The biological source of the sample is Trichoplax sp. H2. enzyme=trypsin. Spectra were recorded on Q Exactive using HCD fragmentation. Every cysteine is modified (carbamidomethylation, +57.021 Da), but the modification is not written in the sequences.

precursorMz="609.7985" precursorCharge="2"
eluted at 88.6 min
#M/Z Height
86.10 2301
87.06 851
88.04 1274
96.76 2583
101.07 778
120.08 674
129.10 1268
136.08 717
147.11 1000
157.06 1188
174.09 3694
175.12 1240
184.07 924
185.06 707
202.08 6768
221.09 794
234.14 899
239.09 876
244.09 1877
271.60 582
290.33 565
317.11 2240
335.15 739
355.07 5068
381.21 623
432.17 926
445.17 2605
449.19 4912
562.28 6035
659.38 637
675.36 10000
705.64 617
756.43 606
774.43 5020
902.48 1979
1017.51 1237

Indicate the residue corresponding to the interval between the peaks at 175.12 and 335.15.
A residue mass of 160.03, that of cysteine (C) with carbamidomethylation, matches the observed gap of 160.03.

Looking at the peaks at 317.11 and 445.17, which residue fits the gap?
It works out to 128.06, which fits glutamine (Q) (residue mass 128.06).

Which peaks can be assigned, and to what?
175.12 is y1 +R; 335.15 is y2 +C; 449.19 is y3 +N; 562.28 is y4 +I; 675.36 is y5 +L; 774.43 is y6 +V; 902.48 is y7 +Q; 1017.51 is y8 +D; 202.08 is b2 +NS; 317.11 is b3 +D; 445.17 is b4 +Q; 432.17 is y3-17; 184.07 is b2-18; 185.06 is b2-17; 87.06 is a1; 174.09 is a2; 244.09 is int DQ; 86.10 is L/I immonium; 88.04 is D immonium; 101.07 is Q immonium

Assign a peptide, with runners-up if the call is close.
NSDQVLINCR
Assignment confidence: very high

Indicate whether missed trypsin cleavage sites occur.
No site was missed.

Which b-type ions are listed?
b2, b3 and b4.

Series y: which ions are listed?
y1, y2, y3, y4, y5, y6, y7 and y8.